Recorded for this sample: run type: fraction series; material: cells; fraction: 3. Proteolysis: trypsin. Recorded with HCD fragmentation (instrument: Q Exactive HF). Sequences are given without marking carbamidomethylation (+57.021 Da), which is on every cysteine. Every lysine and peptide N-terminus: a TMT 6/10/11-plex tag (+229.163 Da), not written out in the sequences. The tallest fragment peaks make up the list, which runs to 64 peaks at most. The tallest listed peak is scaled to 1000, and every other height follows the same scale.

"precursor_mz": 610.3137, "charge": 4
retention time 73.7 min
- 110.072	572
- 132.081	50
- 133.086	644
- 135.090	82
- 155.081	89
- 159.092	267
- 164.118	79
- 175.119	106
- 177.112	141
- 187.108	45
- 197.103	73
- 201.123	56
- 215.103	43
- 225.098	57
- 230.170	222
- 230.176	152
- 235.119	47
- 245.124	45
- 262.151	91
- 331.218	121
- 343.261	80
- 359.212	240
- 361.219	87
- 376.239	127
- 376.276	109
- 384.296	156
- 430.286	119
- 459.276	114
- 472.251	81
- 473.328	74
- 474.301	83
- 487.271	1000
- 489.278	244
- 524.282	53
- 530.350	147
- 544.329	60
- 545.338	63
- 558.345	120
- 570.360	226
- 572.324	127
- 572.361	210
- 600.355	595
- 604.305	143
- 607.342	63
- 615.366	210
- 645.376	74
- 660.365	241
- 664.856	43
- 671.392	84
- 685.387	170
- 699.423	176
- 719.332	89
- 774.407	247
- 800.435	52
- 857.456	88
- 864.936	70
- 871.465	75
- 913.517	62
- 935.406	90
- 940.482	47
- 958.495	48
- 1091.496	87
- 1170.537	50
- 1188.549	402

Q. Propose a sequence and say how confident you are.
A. EQIVVDLSHPGVSEDDQVSR 99%

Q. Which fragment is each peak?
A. y1 175.119; y2 262.151; y3 361.219; y4 489.278; y5 604.305; y6 719.332; y8 935.406; y10 1091.496; y11 1188.549; b1 359.212; b2 487.271; b3 600.355; b4 699.423; b6 913.517; y2-NH3 245.124; y4-NH3 472.251; y11-H2O 1170.537; a1 331.218; a2 459.276; a3 572.361; int(PG) 155.081; int(VS) 187.108; int(SH-CO) 197.103; int(LS) 201.123; int(VD) 215.103; int(SH) 225.098; int(HP) 235.119; imm. H 110.072; cleaved tag 230.170

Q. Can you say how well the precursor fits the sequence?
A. The theoretical m/z is 610.3145, which gives an error of -1.3 ppm.

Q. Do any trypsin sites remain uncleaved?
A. There are none.

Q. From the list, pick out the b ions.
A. b1, b2, b3, b4 and b6.